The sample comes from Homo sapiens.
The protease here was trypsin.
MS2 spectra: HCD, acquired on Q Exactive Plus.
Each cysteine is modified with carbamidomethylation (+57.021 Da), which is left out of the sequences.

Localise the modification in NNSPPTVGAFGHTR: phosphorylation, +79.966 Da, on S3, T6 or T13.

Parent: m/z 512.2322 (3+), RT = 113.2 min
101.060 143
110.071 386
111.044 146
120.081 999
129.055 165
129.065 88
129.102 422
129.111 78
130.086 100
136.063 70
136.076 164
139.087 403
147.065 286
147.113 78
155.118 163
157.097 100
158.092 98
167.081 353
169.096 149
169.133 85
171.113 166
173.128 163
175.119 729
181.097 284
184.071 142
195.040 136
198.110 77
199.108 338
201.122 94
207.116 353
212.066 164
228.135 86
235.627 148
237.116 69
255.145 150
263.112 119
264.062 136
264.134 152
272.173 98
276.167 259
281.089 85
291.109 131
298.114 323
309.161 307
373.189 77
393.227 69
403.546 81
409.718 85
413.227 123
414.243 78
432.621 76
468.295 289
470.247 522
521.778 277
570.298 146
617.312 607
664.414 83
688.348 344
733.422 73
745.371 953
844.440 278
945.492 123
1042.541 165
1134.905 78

y10^2+ at 521.778, y11^2+ at 570.298 and y10 at 1042.541 can be explained by S3 but not by T6. The assignment to S3 agrees with y4 at 470.247, y5 at 617.312 and y7 at 745.371, while the assignment to T13 does not. The site of modification is S3; the peptide is NNS[Phospho]PPTVGAFGHTR.

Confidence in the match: 99%
Ions assigned:
y1: 175.119
y2: 276.167
y3: 413.227
y3^2+: 207.116
y4: 470.247
y4^2+: 235.627
y5: 617.312
y5^2+: 309.161
y6: 688.348
y7: 745.371
y7^2+: 373.189
y8: 844.440
y9: 945.492
y10: 1042.541
y10^2+: 521.778
y11^2+: 570.298
y1-NH3: 158.092
y3-H2O^2+: 198.110
b2-NH3: 212.066
b3-H3PO4: 298.114
internal GA: 129.065
internal VG-CO: 129.102
internal VG: 157.097
internal PT-CO: 171.113
internal TV-CO: 173.128
internal PT-H2O: 181.097
internal PT: 199.108
internal TV: 201.122
internal VGA: 228.135
immonium H: 110.071
immonium F: 120.081